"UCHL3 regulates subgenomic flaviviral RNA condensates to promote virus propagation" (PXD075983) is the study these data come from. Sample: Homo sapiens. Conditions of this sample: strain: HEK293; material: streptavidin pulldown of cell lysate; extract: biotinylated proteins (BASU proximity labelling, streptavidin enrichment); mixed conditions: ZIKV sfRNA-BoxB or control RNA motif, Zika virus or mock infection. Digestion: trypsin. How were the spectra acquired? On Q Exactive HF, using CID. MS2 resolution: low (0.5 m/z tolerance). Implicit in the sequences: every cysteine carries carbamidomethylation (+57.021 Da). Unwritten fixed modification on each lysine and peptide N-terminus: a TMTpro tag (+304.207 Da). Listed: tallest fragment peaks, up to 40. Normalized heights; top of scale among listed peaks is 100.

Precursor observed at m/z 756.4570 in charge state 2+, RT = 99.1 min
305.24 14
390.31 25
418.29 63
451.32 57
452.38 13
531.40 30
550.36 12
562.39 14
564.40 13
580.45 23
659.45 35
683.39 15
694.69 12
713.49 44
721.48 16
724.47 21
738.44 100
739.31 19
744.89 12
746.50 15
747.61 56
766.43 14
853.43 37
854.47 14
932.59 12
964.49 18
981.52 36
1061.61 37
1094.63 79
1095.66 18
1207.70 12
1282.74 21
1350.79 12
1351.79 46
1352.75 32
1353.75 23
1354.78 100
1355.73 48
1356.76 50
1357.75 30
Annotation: 451.32 y1 +K | 580.45 y2 +E | 766.43 y3 +W | 853.43 y4 +S | 981.52 y5 +Q | 1094.63 y6 +I | 418.29 b1 +I | 531.40 b2 +I | 659.45 b3 +Q | 746.50 b4 +S | 932.59 b5 +W | 1061.61 b6 +E | 562.39 y2-H2O | 964.49 y5-NH3 | 390.31 a1 | 747.61 p-H2O²⁺ | 452.38 y1 isotope | 854.47 y4 isotope | 1095.66 y6 isotope
Possible sequences:
1. IIQSWEK [confident]
Monoisotopic mass: 1510.9005 Da; Error: -0.7 ppm; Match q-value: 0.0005; Source protein: Condensin-2 complex subunit D3 (NCAPD3, P42695); Location: 737-743; Order not shown by the fragments: none